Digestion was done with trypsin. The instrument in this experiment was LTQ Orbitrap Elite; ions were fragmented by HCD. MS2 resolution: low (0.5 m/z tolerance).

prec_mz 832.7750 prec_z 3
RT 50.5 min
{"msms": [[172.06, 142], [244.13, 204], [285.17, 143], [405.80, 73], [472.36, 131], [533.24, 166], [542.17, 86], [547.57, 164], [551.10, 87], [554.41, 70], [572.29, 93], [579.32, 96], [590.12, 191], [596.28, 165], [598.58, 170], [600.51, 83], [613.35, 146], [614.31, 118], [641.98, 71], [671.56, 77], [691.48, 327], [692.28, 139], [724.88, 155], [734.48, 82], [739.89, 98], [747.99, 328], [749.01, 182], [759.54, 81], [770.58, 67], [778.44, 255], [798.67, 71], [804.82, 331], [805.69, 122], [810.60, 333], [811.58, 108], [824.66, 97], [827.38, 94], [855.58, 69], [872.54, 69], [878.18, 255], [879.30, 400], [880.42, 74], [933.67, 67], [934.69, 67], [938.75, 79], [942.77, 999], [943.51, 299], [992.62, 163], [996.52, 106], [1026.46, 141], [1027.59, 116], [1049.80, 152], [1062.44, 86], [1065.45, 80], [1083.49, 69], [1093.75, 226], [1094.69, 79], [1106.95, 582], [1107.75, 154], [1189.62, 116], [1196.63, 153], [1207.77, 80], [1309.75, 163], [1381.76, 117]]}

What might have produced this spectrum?
NGLDNVEFLISSNPGEPLKPLSR
Certainty: 99%

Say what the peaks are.
472.36 y4, 600.51 y5 +K, 810.60 y7 +PL, 405.80 y7 2+, 996.52 y9 +GE, 1093.75 y10 +P, 547.57 y10 2+, 1207.77 y11 +N, 1381.76 y13 +SS, 691.48 y13 2+, 747.99 y14 2+ +I, 804.82 y15 2+ +L, 878.18 y16 2+ +F, 942.77 y17 2+ +E, 1106.95 y20 2+ +DNV, 172.06 b2 +NG, 285.17 b3 +L, 613.35 b6 +DNV, 244.13 y2-H2O, 933.67 y17-H2O 2+, 596.28 b6-NH3, 872.54 b8-NH3, 770.58 b15-H2O 2+, 811.58 y7 isotope, 1094.69 y10 isotope

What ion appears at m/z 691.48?
The identity of the m/z 691.48 peak is y13 2+: the last 13 residues (SSNPGEPLKPLSR), charge 2+.